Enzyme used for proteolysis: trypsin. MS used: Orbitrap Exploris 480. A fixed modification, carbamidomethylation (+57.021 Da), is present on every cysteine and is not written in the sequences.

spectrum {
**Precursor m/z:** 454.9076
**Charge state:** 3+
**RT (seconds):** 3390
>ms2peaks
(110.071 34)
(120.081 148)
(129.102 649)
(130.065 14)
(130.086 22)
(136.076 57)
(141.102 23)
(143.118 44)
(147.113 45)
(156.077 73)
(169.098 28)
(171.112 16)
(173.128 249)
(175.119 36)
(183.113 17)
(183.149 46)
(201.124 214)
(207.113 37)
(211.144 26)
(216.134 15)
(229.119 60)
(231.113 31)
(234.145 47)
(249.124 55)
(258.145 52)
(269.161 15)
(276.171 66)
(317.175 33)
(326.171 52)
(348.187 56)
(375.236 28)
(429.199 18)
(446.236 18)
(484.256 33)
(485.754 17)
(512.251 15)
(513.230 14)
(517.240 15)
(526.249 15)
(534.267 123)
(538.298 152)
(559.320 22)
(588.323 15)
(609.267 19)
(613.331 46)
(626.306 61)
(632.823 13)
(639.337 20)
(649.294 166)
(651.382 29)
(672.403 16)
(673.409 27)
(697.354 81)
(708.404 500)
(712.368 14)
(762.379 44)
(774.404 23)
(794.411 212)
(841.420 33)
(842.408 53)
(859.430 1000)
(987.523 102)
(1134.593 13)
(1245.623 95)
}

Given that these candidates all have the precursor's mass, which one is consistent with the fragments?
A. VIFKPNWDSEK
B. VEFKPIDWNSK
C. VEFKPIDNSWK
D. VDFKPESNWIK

Which one? B, VEFKPIDWNSK.

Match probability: 99%
Fragment assignments:
120.081,immonium F
129.102,y1-H2O
130.086,y1-NH3
147.113,y1
183.149,int PI-CO
201.124,a2
211.144,int PI
216.134,y2-H2O
229.119,b2
234.145,y2
276.171,int FK
326.171,int PID
348.187,y3
485.754,y8-NH3++
512.251,int PIDW
517.240,y4-NH3
534.267,y4
649.294,y5
762.379,y6
841.420,y7-H2O
842.408,y7-NH3
859.430,y7
987.523,y8
1134.593,y9
1245.623,y10-H2O